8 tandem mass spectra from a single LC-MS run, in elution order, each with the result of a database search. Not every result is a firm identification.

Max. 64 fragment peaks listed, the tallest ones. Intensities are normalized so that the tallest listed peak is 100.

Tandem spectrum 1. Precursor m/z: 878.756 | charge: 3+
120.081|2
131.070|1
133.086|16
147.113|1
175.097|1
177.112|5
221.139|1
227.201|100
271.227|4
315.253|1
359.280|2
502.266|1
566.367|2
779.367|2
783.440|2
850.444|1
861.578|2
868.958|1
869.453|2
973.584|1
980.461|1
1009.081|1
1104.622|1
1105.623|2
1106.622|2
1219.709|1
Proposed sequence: AALPGMLSELDVDVNEGSLMELHGH
P(correct): 35%
Could also be: nothing close
Annotation:
120.081|2 none
131.070|1 none
133.086|16 none
147.113|1 none
175.097|1 none
177.112|5 none
221.139|1 none
227.201|100 none
271.227|4 none
315.253|1 none
359.280|2 none
502.266|1 none
566.367|2 none
779.367|2 none
783.440|2 none
850.444|1 none
861.578|2 none
868.958|1 none
869.453|2 none
973.584|1 none
980.461|1 y9
1009.081|1 none
1104.622|1 none
1105.623|2 none
1106.622|2 none
1219.709|1 none

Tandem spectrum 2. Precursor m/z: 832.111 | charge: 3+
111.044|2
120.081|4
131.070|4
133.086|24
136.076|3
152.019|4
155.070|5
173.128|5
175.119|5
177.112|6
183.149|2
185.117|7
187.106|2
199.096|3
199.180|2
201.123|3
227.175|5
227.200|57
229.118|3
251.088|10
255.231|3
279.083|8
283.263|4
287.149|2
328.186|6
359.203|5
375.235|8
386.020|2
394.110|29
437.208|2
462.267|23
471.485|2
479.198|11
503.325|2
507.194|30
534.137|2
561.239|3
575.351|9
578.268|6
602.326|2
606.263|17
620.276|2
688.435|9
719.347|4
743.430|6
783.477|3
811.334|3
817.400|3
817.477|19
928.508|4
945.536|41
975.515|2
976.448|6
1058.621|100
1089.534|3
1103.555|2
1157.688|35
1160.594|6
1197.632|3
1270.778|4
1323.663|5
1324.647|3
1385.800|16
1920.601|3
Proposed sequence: LKEPC[+45.9877]LKC[+45.9877]VDLVIQELISTVR at M+3
P(correct): 90%
Could also be: nothing close
Annotation:
111.044|2 none
120.081|4 none
131.070|4 none
133.086|24 none
136.076|3 none
152.019|4 none
155.070|5 none
173.128|5 IS-CO internal
175.119|5 y1
177.112|6 b3-H2O^2
183.149|2 none
185.117|7 none
187.106|2 none
199.096|3 none
199.180|2 LI-CO internal
201.123|3 IS internal
227.175|5 LI internal
227.200|57 none
229.118|3 DL internal
251.088|10 none
255.231|3 none
279.083|8 none
283.263|4 none
287.149|2 none
328.186|6 VDL internal
359.203|5 none
375.235|8 y3
386.020|2 none
394.110|29 none
437.208|2 none
462.267|23 y4
471.485|2 none
479.198|11 none
503.325|2 none
507.194|30 none
534.137|2 none
561.239|3 none
575.351|9 y5
578.268|6 none
602.326|2 none
606.263|17 none
620.276|2 none
688.435|9 y6
719.347|4 none
743.430|6 none
783.477|3 none
811.334|3 none
817.400|3 none
817.477|19 y7
928.508|4 y8-NH3
945.536|41 y8
975.515|2 none
976.448|6 none
1058.621|100 y9
1089.534|3 none
1103.555|2 none
1157.688|35 y10
1160.594|6 none
1197.632|3 none
1270.778|4 y11
1323.663|5 none
1324.647|3 none
1385.800|16 y12
1920.601|3 none

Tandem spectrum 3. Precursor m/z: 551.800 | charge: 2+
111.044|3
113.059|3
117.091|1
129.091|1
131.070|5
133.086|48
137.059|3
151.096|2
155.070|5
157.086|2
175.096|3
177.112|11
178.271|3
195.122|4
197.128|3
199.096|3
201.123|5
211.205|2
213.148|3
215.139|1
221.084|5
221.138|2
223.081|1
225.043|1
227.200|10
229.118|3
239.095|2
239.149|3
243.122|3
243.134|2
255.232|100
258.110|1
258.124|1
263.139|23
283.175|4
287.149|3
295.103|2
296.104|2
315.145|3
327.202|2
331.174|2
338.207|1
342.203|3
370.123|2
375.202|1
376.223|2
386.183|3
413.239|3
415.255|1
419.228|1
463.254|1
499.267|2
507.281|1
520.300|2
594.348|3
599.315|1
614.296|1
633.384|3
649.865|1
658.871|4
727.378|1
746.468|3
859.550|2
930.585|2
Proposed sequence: DLIAWQIPF
P(correct): 75%
Could also be: nothing close
Annotation:
111.044|3 none
113.059|3 none
117.091|1 none
129.091|1 none
131.070|5 none
133.086|48 none
137.059|3 none
151.096|2 none
155.070|5 none
157.086|2 none
175.096|3 none
177.112|11 none
178.271|3 none
195.122|4 none
197.128|3 none
199.096|3 none
201.123|5 a2
211.205|2 none
213.148|3 none
215.139|1 none
221.084|5 none
221.138|2 none
223.081|1 none
225.043|1 none
227.200|10 none
229.118|3 b2
239.095|2 none
239.149|3 none
243.122|3 none
243.134|2 none
255.232|100 none
258.110|1 none
258.124|1 none
263.139|23 y2
283.175|4 none
287.149|3 none
295.103|2 none
296.104|2 none
315.145|3 none
327.202|2 none
331.174|2 none
338.207|1 none
342.203|3 b3
370.123|2 none
375.202|1 none
376.223|2 y3
386.183|3 none
413.239|3 b4
415.255|1 none
419.228|1 none
463.254|1 none
499.267|2 none
507.281|1 none
520.300|2 none
594.348|3 none
599.315|1 b5
614.296|1 none
633.384|3 none
649.865|1 none
658.871|4 none
727.378|1 b6
746.468|3 none
859.550|2 none
930.585|2 none

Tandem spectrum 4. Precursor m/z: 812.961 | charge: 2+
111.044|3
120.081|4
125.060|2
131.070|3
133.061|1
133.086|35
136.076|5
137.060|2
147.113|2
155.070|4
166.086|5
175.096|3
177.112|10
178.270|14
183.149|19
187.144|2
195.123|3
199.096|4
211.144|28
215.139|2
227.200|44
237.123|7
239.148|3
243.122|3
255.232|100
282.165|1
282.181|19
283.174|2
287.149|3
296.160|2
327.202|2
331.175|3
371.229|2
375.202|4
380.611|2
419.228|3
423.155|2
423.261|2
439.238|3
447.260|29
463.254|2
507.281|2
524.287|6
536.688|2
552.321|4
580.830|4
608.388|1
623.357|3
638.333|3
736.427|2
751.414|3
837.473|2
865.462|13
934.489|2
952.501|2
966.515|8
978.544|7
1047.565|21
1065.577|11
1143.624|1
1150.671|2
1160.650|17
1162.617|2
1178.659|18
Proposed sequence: LPPLMAQNLSIPLAF
P(correct): 99%
Could also be: nothing close
Formula: C77H125N17O19S
Monoisotopic mass: 1623.9058 Da
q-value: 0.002
Annotation:
111.044|3 none
120.081|4 imm(F)
125.060|2 none
131.070|3 none
133.061|1 none
133.086|35 none
136.076|5 none
137.060|2 none
147.113|2 none
155.070|4 none
166.086|5 y1
175.096|3 none
177.112|10 none
178.270|14 none
183.149|19 a2
187.144|2 none
195.123|3 none
199.096|4 none
211.144|28 b2
215.139|2 none
227.200|44 none
237.123|7 y2
239.148|3 none
243.122|3 none
255.232|100 none
282.165|1 none
282.181|19 PLA internal
283.174|2 none
287.149|3 none
296.160|2 none
327.202|2 none
331.175|3 none
371.229|2 none
375.202|4 none
380.611|2 none
419.228|3 none
423.155|2 none
423.261|2 none
439.238|3 PPLM internal
447.260|29 y4
463.254|2 none
507.281|2 none
524.287|6 none
536.688|2 none
552.321|4 b5
580.830|4 none
608.388|1 none
623.357|3 b6
638.333|3 PPLMAQ internal
736.427|2 none
751.414|3 b7
837.473|2 none
865.462|13 b8
934.489|2 none
952.501|2 none
966.515|8 none
978.544|7 b9
1047.565|21 b10-H2O
1065.577|11 b10
1143.624|1 none
1150.671|2 a11
1160.650|17 b11-H2O
1162.617|2 none
1178.659|18 b11

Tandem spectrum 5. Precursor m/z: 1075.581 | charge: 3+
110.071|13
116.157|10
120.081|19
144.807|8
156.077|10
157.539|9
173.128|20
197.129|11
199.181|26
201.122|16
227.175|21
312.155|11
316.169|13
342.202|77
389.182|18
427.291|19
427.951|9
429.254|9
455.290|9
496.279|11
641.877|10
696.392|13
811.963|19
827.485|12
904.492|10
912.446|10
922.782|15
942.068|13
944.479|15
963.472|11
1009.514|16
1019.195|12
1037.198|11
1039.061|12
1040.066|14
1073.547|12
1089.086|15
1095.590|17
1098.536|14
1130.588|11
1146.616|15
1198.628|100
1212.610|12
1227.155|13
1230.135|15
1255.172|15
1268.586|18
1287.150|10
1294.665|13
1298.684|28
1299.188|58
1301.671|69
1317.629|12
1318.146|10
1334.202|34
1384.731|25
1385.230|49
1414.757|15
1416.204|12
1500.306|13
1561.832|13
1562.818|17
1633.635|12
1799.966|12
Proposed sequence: LLDITASLPDLASIHTFLPQIEAALTESSR at M+2
P(correct): 90%
Could also be: nothing close
Formula: C144H236N36O47
Monoisotopic mass: 3221.7184 Da
Annotation:
110.071|13 imm(H)
116.157|10 none
120.081|19 imm(F)
144.807|8 none
156.077|10 none
157.539|9 none
173.128|20 SL-CO internal
197.129|11 none
199.181|26 a2
201.122|16 SL internal
227.175|21 b2
312.155|11 none
316.169|13 none
342.202|77 b3
389.182|18 none
427.291|19 a4
427.951|9 none
429.254|9 none
455.290|9 b4
496.279|11 none
641.877|10 none
696.392|13 b7-H2O
811.963|19 none
827.485|12 b8
904.492|10 none
912.446|10 none
922.782|15 none
942.068|13 none
944.479|15 none
963.472|11 y9
1009.514|16 none
1019.195|12 none
1037.198|11 none
1039.061|12 none
1040.066|14 none
1073.547|12 none
1089.086|15 none
1095.590|17 none
1098.536|14 none
1130.588|11 none
1146.616|15 none
1198.628|100 y22^2
1212.610|12 none
1227.155|13 none
1230.135|15 none
1255.172|15 y23^2
1268.586|18 none
1287.150|10 none
1294.665|13 none
1298.684|28 y24^2
1299.188|58 y24^2 13C
1301.671|69 y12
1317.629|12 none
1318.146|10 none
1334.202|34 y25^2
1384.731|25 y26^2
1385.230|49 y26^2 13C
1414.757|15 y13
1416.204|12 none
1500.306|13 none
1561.832|13 y14
1562.818|17 none
1633.635|12 none
1799.966|12 none

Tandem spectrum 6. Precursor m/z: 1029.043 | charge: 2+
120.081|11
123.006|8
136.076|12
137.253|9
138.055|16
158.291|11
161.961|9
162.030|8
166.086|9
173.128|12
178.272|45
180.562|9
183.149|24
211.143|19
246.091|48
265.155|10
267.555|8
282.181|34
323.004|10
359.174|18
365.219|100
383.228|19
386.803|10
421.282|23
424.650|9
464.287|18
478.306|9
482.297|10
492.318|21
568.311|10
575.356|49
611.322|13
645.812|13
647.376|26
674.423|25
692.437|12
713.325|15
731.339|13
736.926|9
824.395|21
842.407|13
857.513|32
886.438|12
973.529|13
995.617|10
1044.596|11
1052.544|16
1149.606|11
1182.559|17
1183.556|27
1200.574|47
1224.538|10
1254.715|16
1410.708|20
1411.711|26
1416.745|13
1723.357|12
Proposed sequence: MNIPSTSPWSVPLPLATVF
P(correct): 90%
Could also be: nothing close
Formula: C97H149N21O26S
Monoisotopic mass: 2056.0703 Da
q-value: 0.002
Annotation:
120.081|11 imm(F)
123.006|8 none
136.076|12 none
137.253|9 none
138.055|16 none
158.291|11 none
161.961|9 none
162.030|8 none
166.086|9 y1
173.128|12 none
178.272|45 none
180.562|9 none
183.149|24 none
211.143|19 none
246.091|48 b2
265.155|10 y2
267.555|8 none
282.181|34 PLA internal
323.004|10 none
359.174|18 b3
365.219|100 none
383.228|19 PLAT internal
386.803|10 none
421.282|23 PLPL internal
424.650|9 none
464.287|18 none
478.306|9 none
482.297|10 PLATV internal
492.318|21 PLPLA internal
568.311|10 none
575.356|49 none
611.322|13 none
645.812|13 none
647.376|26 y6
674.423|25 none
692.437|12 none
713.325|15 b7-H2O
731.339|13 b7
736.926|9 none
824.395|21 none
842.407|13 none
857.513|32 y8
886.438|12 none
973.529|13 none
995.617|10 none
1044.596|11 none
1052.544|16 none
1149.606|11 none
1182.559|17 b11-H2O
1183.556|27 b11-NH3
1200.574|47 b11
1224.538|10 none
1254.715|16 none
1410.708|20 b13
1411.711|26 b13 13C
1416.745|13 none
1723.357|12 none

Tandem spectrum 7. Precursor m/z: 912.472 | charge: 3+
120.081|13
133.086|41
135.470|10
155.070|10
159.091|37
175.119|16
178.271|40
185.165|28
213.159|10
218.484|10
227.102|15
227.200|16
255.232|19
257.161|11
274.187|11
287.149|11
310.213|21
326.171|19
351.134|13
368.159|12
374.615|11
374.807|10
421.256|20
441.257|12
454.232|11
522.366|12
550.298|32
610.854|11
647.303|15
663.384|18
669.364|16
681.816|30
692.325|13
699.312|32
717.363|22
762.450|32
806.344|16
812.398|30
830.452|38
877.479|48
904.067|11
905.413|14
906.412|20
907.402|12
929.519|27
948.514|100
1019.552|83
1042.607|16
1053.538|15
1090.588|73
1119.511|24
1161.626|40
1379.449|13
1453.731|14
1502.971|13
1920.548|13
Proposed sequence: VIPVLMEFLSDSNEAAAADVLEFVR
P(correct): 99%
Could also be: nothing close
Formula: C123H195N29O39S
Monoisotopic mass: 2734.3888 Da
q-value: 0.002
Annotation:
120.081|13 imm(F)
133.086|41 none
135.470|10 none
155.070|10 none
159.091|37 none
175.119|16 y1
178.271|40 none
185.165|28 a2
213.159|10 b2
218.484|10 none
227.102|15 none
227.200|16 none
255.232|19 none
257.161|11 y2-NH3
274.187|11 y2
287.149|11 none
310.213|21 b3
326.171|19 none
351.134|13 none
368.159|12 none
374.615|11 none
374.807|10 none
421.256|20 y3
441.257|12 none
454.232|11 none
522.366|12 b5
550.298|32 y4
610.854|11 none
647.303|15 none
663.384|18 y5
669.364|16 none
681.816|30 none
692.325|13 none
699.312|32 none
717.363|22 PVLMEF internal
762.450|32 y6
806.344|16 none
812.398|30 none
830.452|38 none
877.479|48 y7
904.067|11 none
905.413|14 none
906.412|20 none
907.402|12 none
929.519|27 b8
948.514|100 y8
1019.552|83 y9
1042.607|16 b9
1053.538|15 none
1090.588|73 y10
1119.511|24 none
1161.626|40 y11
1379.449|13 none
1453.731|14 none
1502.971|13 none
1920.548|13 none

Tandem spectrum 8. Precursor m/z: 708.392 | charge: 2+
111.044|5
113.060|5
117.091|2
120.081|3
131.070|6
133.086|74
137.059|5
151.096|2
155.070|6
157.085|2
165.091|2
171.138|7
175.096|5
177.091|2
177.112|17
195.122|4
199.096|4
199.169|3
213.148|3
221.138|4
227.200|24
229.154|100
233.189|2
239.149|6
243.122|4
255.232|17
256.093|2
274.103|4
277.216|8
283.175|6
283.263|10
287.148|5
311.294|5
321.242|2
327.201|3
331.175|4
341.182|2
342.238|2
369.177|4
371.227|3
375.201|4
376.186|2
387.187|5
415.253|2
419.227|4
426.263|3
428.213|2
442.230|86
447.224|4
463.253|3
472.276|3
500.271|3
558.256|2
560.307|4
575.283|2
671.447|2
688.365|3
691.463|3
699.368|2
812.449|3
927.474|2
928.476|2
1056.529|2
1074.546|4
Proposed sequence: GDTLLQALDFLPL
P(correct): 99%
Could also be: nothing close
Formula: C66H106N14O20
Monoisotopic mass: 1414.7708 Da
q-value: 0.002
Annotation:
111.044|5 none
113.060|5 none
117.091|2 none
120.081|3 imm(F)
131.070|6 none
133.086|74 none
137.059|5 none
151.096|2 none
155.070|6 none
157.085|2 none
165.091|2 none
171.138|7 none
175.096|5 none
177.091|2 none
177.112|17 none
195.122|4 none
199.096|4 none
199.169|3 none
213.148|3 none
221.138|4 none
227.200|24 none
229.154|100 y2
233.189|2 none
239.149|6 none
243.122|4 none
255.232|17 none
256.093|2 b3-H2O
274.103|4 b3
277.216|8 none
283.175|6 none
283.263|10 none
287.148|5 none
311.294|5 none
321.242|2 none
327.201|3 none
331.175|4 none
341.182|2 none
342.238|2 y3
369.177|4 b4-H2O
371.227|3 none
375.201|4 none
376.186|2 LDF internal
387.187|5 b4
415.253|2 none
419.227|4 none
426.263|3 none
428.213|2 QALD internal
442.230|86 none
447.224|4 ALDF internal
463.253|3 none
472.276|3 a5
500.271|3 b5
558.256|2 none
560.307|4 none
575.283|2 none
671.447|2 none
688.365|3 none
691.463|3 none
699.368|2 b7
812.449|3 b8
927.474|2 b9
928.476|2 b9 13C
1056.529|2 b10-H2O
1074.546|4 b10

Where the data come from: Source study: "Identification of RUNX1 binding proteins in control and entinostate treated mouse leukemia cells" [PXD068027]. The sample was prepared from Mus musculus. The study asks which proteins bind the transcription factor RUNX1 in mouse leukemia cells and whether the interactions depend on HDAC1. Mouse CM+ (Cbfb-MYH11) leukemia cells were treated with the HDAC inhibitor entinostat or DMSO for 24 h, and nuclear lysates were immunoprecipitated with anti-RUNX1 antibody for label-free proteomics (four control and five treated replicates). Recorded for this sample: strain: CM+ leukemia cells (Cbfb+/56M, Mx1-Cre+), mixed C57BL/6;129S background; material: leukemia cells, nuclear lysate; health: acute myeloid leukemia; treatment: vehicle (DMSO); time: 24 h; extract: anti-RUNX1 immunoprecipitation. Enzyme used for proteolysis: trypsin. Spectra were recorded on Orbitrap Fusion Lumos using HCD fragmentation.